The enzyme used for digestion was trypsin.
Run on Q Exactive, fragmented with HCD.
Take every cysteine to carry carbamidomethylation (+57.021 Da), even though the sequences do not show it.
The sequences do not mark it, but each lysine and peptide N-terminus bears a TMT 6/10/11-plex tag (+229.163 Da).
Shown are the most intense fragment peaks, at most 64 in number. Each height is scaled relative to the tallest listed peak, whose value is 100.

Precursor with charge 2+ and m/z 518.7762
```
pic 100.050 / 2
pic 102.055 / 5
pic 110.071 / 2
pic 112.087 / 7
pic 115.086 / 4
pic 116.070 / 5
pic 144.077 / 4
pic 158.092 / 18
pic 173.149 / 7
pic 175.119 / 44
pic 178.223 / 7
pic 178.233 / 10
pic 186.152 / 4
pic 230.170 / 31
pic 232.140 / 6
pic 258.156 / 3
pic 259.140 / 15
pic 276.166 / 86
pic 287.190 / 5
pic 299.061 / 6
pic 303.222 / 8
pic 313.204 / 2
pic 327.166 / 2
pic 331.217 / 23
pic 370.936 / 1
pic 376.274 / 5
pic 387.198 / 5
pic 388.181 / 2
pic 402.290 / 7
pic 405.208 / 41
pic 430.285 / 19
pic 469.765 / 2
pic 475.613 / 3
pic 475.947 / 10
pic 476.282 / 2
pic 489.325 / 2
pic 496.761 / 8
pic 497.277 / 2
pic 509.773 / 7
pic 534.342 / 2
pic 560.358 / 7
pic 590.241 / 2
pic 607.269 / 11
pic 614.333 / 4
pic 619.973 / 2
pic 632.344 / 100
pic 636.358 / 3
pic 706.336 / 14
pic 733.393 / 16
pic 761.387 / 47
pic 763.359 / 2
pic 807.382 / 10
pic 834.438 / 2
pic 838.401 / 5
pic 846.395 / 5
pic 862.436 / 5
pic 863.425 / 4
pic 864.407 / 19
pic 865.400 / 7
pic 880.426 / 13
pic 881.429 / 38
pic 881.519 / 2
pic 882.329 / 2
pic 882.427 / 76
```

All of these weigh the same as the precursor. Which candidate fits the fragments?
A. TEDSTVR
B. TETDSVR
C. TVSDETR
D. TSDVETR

The answer is C, TVSDETR. Matched ions (b and y): 5 for A, 5 for B, 10 for C and 8 for D.

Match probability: 0.95
Matched peaks:
632.344: b4
276.166: y2
761.387: b5
175.119: y1
405.208: y3
230.170: cleaved tag
331.217: b1
430.285: b2
158.092: y1-NH3
733.393: a5
259.140: y2-NH3
706.336: y6
607.269: y5
303.222: a1
402.290: a2
112.087: R-NH3 immonium
509.773: p-H2O++
387.198: y3-H2O
102.055: E immonium
862.436: b6
614.333: b4-H2O
258.156: y2-H2O
388.181: y3-NH3
590.241: y5-NH3
489.325: a3
834.438: a6